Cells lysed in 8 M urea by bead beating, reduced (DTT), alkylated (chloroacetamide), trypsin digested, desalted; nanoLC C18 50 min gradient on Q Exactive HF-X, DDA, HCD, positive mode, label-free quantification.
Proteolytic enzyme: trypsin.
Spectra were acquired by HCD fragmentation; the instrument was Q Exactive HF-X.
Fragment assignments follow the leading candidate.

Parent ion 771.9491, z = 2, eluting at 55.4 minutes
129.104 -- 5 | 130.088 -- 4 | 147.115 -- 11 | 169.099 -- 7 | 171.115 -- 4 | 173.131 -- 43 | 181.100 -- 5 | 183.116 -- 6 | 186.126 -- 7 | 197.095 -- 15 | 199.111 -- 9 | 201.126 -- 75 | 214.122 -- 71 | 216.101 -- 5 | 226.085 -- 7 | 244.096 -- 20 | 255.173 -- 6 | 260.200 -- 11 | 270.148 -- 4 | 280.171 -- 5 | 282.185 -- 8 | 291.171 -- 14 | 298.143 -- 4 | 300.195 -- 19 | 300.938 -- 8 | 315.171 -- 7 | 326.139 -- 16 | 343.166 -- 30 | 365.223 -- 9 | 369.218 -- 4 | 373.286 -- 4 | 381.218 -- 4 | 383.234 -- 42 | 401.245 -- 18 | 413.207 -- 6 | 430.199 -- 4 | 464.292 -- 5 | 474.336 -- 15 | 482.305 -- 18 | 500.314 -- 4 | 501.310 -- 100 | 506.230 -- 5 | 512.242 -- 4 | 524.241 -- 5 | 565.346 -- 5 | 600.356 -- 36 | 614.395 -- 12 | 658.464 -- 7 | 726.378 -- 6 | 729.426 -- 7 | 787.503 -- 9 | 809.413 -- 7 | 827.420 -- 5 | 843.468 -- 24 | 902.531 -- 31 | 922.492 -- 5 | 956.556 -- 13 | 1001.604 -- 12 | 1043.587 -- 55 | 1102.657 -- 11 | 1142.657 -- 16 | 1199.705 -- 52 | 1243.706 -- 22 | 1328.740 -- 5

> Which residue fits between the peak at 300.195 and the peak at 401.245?
The interval measures 101.050 and matches threonine (T), residue mass 101.048.

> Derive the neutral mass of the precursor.
1541.884 Da, the result of (m/z minus 1.00728) times 2.

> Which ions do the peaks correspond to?
mz,ion
147.12,y1
291.17,y3
501.31,y5
614.40,y6
729.43,y7
843.47,y8
956.56,y9
1043.59,y10
1142.66,y11
1243.71,y12
201.13,b2
300.20,b3
401.25,b4
500.31,b5
129.10,y1-18
130.09,y1-17
183.12,b2-18
282.19,b3-18
383.23,b4-18
482.31,b5-18
173.13,a2
171.12,internal IG
315.17,internal SIN
430.20,internal SIND

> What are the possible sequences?
SLVTVSINDIPIGSK
Assignment confidence: 0.99
Likely also present: VNEPTVDEAITILK [z=2] - b2 214.12, y2 260.20, b3 343.17, y3 373.29, y4 474.34, y7 787.50, y8 902.53, y9 1001.60, y10 1102.66, y11 1199.71